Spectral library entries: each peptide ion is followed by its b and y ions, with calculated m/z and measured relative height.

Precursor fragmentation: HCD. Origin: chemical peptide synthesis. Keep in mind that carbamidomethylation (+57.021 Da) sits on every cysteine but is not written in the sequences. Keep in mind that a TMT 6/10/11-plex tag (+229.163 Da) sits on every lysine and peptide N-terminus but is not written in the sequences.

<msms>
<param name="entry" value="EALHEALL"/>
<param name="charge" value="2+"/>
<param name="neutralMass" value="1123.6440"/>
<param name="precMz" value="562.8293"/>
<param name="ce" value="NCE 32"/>
<mz>245.186 340.700 405.221 430.250 440.740 497.282 543.334 680.393 809.435</mz>
<int>3 33 82 2 100 10 11 3 1</int>
<annotation>"y2" "b4^2" "b5^2" "b2" "b6^2" "b7^2" "b3" "b4" "b5"</annotation>
</msms>

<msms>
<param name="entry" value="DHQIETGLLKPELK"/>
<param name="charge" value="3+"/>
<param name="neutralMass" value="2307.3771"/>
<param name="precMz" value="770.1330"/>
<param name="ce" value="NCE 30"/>
<mz>305.661 345.197 376.276 482.256 489.360 505.759 536.860 593.402 610.315 678.455 715.455 723.399 793.500 797.472 850.042 852.441 910.520 914.071 967.062 982.601 1072.713 1123.594 1236.679</mz>
<int>6 100 61 17 33 11 22 17 22 11 100 11 17 89 22 11 17 11 6 22 11 6 11</int>
<annotation>"b3^2" "b1" "y1" "b2" "y2" "b7^2" "y5^2" "y6^2" "b3" "y8^2" "y4" "b4" "y10^2" "b10^2" "y11^2" "b5" "b12^2" "y12^2" "b13^2" "y13^2" "y5" "b8" "b9"</annotation>
</msms>

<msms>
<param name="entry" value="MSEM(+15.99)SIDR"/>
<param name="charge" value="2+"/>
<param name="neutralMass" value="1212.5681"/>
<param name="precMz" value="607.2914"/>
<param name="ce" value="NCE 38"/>
<mz>175.119 361.211 448.243 577.285</mz>
<int>100 14 7 29</int>
<annotation>"y1" "b1" "b2" "b3"</annotation>
</msms>

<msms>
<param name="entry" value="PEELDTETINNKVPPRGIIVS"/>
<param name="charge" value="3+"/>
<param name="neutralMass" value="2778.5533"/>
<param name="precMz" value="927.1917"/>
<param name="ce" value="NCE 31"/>
<mz>456.266 813.419 838.515 921.996 971.530 984.078</mz>
<int>20 40 100 40 100 40</int>
<annotation>"b2" "b5" "y8" "b12^2" "b13^2" "y16^2"</annotation>
</msms>

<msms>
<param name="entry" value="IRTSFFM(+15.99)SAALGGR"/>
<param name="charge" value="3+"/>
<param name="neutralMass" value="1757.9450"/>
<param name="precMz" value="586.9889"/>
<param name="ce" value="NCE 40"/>
<mz>175.119 232.140 250.181 289.162 300.705 343.254 344.221 402.246 417.755 473.283 491.290 499.355 544.320 564.807 608.323 631.352 643.842 679.360 834.503 981.572</mz>
<int>60 6 14 35 5 17 13 44 17 62 39 2 72 12 14 100 16 13 17 12</int>
<annotation>"y1" "y2" "b2^2" "y3" "b3^2" "b1" "b4^2" "y4" "b5^2" "y5" "b6^2" "b2" "y6" "b7^2" "b8^2" "y7" "b9^2" "b10^2" "b5" "b6"</annotation>
</msms>

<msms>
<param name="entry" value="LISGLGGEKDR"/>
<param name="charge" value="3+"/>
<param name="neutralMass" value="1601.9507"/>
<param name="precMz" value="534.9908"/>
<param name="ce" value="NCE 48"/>
<mz>175.119 290.146 324.206 343.254 388.727 417.238 445.748 456.338 530.801 543.370 574.317 600.392 630.859 647.404 713.476 714.927 770.497 827.519 833.468 890.489 956.561 1003.573 1060.595 1147.627 1260.711</mz>
<int>100 8 7 85 1 2 4 28 2 20 7 39 6 3 4 3 3 3 2 6 2 2 4 8 2</int>
<annotation>"y1" "y2" "y3^2" "b1" "y4^2" "y5^2" "y6^2" "b2" "y8^2" "b3" "y9^2" "b4" "y10^2" "y3" "b5" "b10^2" "b6" "b7" "y5" "y6" "b8" "y7" "y8" "y9" "y10"</annotation>
</msms>

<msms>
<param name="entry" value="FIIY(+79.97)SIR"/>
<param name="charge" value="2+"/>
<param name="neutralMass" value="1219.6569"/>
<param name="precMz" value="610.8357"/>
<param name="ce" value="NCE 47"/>
<mz>175.119 288.203 375.235 377.239 490.323 603.407 618.265 731.349 844.433 846.436 933.468</mz>
<int>100 13 11 86 87 51 7 7 6 10 2</int>
<annotation>"y1" "y2" "y3" "b1" "b2" "b3" "y4" "y5" "y6" "b4" "b5"</annotation>
</msms>

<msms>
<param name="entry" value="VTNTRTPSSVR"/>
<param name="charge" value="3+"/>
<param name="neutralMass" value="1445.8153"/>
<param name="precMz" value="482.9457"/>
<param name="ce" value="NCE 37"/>
<mz>175.119 273.156 329.239 361.219 401.243 430.286 448.251 451.766 543.809 544.329 545.304 559.799 587.325 636.859 646.352</mz>
<int>100 10 24 7 25 17 18 10 17 39 94 18 55 21 99</int>
<annotation>"y1" "y5^2" "b1" "y3" "b5^2" "b2" "y4" "b6^2" "b8^2" "b3" "y5" "y10^2" "b9^2" "b10^2" "y6"</annotation>
</msms>

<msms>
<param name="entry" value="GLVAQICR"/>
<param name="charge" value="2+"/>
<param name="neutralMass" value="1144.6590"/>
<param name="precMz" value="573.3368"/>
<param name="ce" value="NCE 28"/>
<mz>175.119 287.192 335.150 400.276 448.234 499.344 570.381 576.292 647.329 698.440 746.398 811.524 859.482 971.555</mz>
<int>76 27 12 41 7 55 46 8 28 100 25 55 8 21</int>
<annotation>"y1" "b1" "y2" "b2" "y3" "b3" "b4" "y4" "y5" "b5" "y6" "b6" "y7" "b7"</annotation>
</msms>